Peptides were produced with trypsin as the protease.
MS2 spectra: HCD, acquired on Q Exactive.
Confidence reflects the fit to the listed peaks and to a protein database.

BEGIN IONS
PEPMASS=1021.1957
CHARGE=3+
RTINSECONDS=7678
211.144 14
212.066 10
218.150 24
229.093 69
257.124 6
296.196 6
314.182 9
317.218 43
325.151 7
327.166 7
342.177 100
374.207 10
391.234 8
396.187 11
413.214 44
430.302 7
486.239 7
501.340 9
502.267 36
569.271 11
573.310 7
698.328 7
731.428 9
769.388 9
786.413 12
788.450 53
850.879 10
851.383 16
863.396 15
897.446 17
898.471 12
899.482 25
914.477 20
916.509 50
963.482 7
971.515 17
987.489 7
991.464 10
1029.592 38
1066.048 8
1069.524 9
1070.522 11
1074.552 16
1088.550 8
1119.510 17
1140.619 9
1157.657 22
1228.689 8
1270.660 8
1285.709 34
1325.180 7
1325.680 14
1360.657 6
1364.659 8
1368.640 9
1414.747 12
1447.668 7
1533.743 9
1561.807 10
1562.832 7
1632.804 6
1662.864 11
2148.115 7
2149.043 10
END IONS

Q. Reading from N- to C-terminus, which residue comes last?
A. Lysine (K).

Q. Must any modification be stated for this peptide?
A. No modifications to list.

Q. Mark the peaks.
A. 211.144 is int PL | 212.066 is b_2-NH3 | 218.150 is y_2 | 229.093 is b_2 | 257.124 is int GAQ | 314.182 is a_3 | 317.218 is y_3 | 325.151 is b_3-NH3 | 342.177 is b_3 | 374.207 is int PLY | 396.187 is b_4-NH3 | 413.214 is b_4 | 430.302 is y_4 | 486.239 is int PGSML | 501.340 is y_5 | 502.267 is int PLYQ | 731.428 is y_7 | 769.388 is b_7-NH3 | 786.413 is b_7 | 788.450 is y_8 | 897.446 is b_8-NH3 | 899.482 is y_9-NH3 | 914.477 is b_8 | 916.509 is y_9 | 1029.592 is y_10 | 1066.048 is y_21-NH3++ | 1074.552 is y_21++ | 1140.619 is y_11-NH3 | 1157.657 is y_11 | 1228.689 is y_12 | 1285.709 is y_13 | 1325.180 is y_25++ | 1325.680 is y_25++ M+1 | 1414.747 is y_14 | 1561.807 is y_15 | 1662.864 is y_16 | 2148.115 is y_21

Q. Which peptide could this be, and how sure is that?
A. NNLAPLYQPGSMLTFEGAQIQGTEAIVAK
ID confidence: very high, 99%

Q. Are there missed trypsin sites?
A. Missed cleavages: none.

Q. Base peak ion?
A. You are looking at b_3 at m/z 342.177, which corresponds to the first 3 residues (NNL), charge 1+.

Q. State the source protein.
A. Nuclear transport factor 2 (NEMVEDRAFT_v1g111102, A7SAM4), residues 25 to 53.